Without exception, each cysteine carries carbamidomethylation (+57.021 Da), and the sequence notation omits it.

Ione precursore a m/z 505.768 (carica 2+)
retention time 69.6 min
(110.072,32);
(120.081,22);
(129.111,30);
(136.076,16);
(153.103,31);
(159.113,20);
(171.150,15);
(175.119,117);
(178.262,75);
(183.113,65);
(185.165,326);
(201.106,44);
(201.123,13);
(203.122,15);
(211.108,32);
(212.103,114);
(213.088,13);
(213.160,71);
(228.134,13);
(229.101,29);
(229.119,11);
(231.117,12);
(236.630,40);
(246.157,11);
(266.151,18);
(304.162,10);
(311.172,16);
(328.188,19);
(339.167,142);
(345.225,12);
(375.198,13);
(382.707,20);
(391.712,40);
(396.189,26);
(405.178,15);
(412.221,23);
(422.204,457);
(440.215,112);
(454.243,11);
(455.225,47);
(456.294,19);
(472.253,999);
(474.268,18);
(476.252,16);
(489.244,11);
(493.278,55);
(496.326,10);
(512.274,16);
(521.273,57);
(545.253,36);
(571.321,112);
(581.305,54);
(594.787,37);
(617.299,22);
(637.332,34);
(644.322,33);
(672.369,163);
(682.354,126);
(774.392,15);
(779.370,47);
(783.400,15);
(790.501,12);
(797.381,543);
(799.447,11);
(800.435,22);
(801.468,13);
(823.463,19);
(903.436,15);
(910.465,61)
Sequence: (-17.03)-QVQTVPAER (confident, 99%)
PTMs: cyclisation to pyroglutamate on the N-terminus
Elemental formula: C43H71N13O15
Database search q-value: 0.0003
Source protein: Hypothetical conserved protein (RHE_CH02271, Q2K7Y5)
Species: Rhizobium etli
Assigned peaks: y(1) 175.12; y(2) 304.16; y(3) 375.20; y(4) 472.25; y(4)++ 236.63; y(5) 571.32; y(6) 672.37; y(7) 800.44; b(2) 211.11; b(3) 339.17; b(4) 440.22; y(4)-H2O 454.24; y(4)-NH3 455.23; y(7)-NH3 783.40; y(7)-H2O++ 391.71; b(4)-H2O 422.20; b(5)-H2O 521.27; a(2) 183.11; a(3) 311.17; a(4) 412.22; int TV 201.12; int VQ 228.13
Further peaks fit a co-eluting peptide: VIDTSTAFR, charge 2, m/z 505.27; its peaks: b(2) 213.16; b(3) 328.19; y(5) 581.31; y(6) 682.35; y(7) 797.38; y(8) 910.47

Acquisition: Sample species: Rhizobium etli CFN 42. enzyme=trypsin. Acquisition details: instrument LTQ, fragmentation HCD.